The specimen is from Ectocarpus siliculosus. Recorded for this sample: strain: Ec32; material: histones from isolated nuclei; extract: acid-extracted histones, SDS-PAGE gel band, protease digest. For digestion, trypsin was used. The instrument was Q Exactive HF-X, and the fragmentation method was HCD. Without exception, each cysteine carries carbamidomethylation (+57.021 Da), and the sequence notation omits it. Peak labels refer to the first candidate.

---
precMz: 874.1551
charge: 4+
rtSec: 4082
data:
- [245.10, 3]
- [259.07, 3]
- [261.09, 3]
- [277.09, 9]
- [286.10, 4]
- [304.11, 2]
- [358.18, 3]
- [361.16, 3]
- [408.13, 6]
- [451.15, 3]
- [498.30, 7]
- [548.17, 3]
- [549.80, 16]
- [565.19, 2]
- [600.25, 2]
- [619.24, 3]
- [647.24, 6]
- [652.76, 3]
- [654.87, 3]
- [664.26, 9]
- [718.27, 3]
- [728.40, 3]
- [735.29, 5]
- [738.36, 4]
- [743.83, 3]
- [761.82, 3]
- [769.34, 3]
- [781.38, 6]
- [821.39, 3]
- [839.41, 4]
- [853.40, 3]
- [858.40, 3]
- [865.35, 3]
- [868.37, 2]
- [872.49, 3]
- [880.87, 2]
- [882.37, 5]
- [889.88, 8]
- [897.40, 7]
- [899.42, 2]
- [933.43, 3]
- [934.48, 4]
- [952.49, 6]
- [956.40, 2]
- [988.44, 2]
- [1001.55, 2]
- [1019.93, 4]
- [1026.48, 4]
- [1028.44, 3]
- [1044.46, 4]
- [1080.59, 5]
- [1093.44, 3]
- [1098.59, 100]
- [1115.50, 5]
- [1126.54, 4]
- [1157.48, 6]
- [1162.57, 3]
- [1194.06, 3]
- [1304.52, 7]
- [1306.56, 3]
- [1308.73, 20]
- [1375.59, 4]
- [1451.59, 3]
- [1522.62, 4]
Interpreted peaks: [(1098.59, "y9"), (1308.73, "y11"), (549.80, "y9++"), (277.09, "internal EM[+15.9949]"), (664.26, "b6"), (889.88, "b16++"), (498.30, "y4"), (408.13, "internal MEM[+15.9949]"), (647.24, "b6-NH3"), (1080.59, "y9-H2O"), (882.37, "b8"), (735.29, "b7"), (1019.93, "b18++"), (738.36, "internal PEQFVH"), (1375.59, "b24++"), (286.10, "b3-H2O"), (718.27, "b7-NH3"), (451.15, "b4"), (261.09, "internal ME"), (1093.44, "b19++"), (358.18, "internal M[+15.9949]PI"), (872.49, "y7"), (1194.06, "y20++"), (548.17, "b5-NH3"), (259.07, "internal EM[+15.9949]-H2O"), (728.40, "y12++"), (245.10, "internal M[+15.9949]P"), (654.87, "y11++"), (361.16, "internal M[+15.9949]NV"), (865.35, "b8-NH3"), (565.19, "b5"), (880.87, "b16-H2O++"), (1001.55, "y8"), (304.11, "b3")]
Possible peptides:
#1 SSEM[+15.9949]NVAFPKPDSDEQMEM[+15.9949]PIPEQFVHTIK (95%)
#2 SSEM[+15.9949]NVAFPKPDSDEQM[+15.9949]EMPIPEQFVHTIK (5%)
Modifications: oxidation on M4 and oxidation on M19
Formula: C151H233N37O52S3
Theoretical neutral mass: 3492.5887 Da
Explained intensity: 71%
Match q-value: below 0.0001
Source protein: C-CAP/cofactor C-like domain-containing protein (Esi_0124_0040, D7FIY2)
Organism: Ectocarpus siliculosus